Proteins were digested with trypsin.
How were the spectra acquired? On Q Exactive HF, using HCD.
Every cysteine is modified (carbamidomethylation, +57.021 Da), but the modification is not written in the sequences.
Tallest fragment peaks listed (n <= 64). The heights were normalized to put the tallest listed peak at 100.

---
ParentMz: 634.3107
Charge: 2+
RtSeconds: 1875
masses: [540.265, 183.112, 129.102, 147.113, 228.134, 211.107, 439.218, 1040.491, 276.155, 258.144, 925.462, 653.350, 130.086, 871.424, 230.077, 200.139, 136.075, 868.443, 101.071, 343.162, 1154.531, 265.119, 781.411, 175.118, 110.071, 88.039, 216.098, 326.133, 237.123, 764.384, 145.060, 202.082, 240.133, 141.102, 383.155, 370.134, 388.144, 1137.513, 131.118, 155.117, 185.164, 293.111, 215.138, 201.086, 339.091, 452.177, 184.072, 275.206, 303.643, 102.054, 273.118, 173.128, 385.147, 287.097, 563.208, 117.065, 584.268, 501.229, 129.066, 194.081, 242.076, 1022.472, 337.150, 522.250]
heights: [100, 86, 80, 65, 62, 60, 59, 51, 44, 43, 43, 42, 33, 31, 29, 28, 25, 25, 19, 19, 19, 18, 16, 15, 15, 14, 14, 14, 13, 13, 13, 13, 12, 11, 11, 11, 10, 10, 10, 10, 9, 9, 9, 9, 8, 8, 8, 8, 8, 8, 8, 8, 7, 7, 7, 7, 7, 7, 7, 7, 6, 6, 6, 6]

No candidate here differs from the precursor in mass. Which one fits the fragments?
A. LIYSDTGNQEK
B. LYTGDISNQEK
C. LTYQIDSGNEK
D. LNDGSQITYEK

D.

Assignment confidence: 99%
Peak annotations: 147.113 y1; 276.155 y2; 439.218 y3; 540.265 y4; 653.350 y5; 781.411 y6; 868.443 y7; 925.462 y8; 1040.491 y9; 1154.531 y10; 228.134 b2; 343.162 b3; 129.102 y1-18; 130.086 y1-17; 258.144 y2-18; 522.250 y4-18; 764.384 y6-17; 1022.472 y9-18; 1137.513 y10-17; 211.107 b2-17; 326.133 b3-17; 383.155 b4-17; 200.139 a2; 117.065 internal-GS-28; 145.060 internal-GS; 202.082 internal-ND-28; 215.138 internal-IT; 216.098 internal-SQ; 230.077 internal-ND; 237.123 internal-TY-28; 265.119 internal-TY; 273.118 internal-GSQ; 287.097 internal-NDG; 293.111 internal-YE; 388.144 internal-DGSQ; 88.039 imm(D); 101.071 imm(Q); 102.054 imm(E); 136.075 imm(Y)